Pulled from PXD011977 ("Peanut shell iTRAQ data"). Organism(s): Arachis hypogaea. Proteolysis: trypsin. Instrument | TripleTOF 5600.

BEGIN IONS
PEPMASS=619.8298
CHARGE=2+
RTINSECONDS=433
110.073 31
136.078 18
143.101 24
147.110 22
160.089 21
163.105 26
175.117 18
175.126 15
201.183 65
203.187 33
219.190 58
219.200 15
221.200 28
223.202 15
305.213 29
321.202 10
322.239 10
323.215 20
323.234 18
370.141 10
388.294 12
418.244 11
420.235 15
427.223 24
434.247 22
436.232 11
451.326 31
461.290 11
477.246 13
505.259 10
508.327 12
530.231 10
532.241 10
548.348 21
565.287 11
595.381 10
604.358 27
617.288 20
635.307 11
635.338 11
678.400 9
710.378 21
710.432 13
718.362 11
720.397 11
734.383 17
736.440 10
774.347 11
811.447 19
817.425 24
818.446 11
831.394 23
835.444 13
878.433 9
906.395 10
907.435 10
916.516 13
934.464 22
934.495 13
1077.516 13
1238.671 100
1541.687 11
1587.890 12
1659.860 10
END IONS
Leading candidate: (itraq8)-EAVAPYER (confidence 0.90)
Modified residues: an iTRAQ 8-plex tag on the N-terminus
Mass error: -12.8 ppm
Bond coverage: 4 of 7
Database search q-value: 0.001
Annotation: imm. Y 136.078, y_1 175.117, b_1 434.247, b_3 604.358, y_5-H2O 617.288, y_5 635.307, y_6 734.383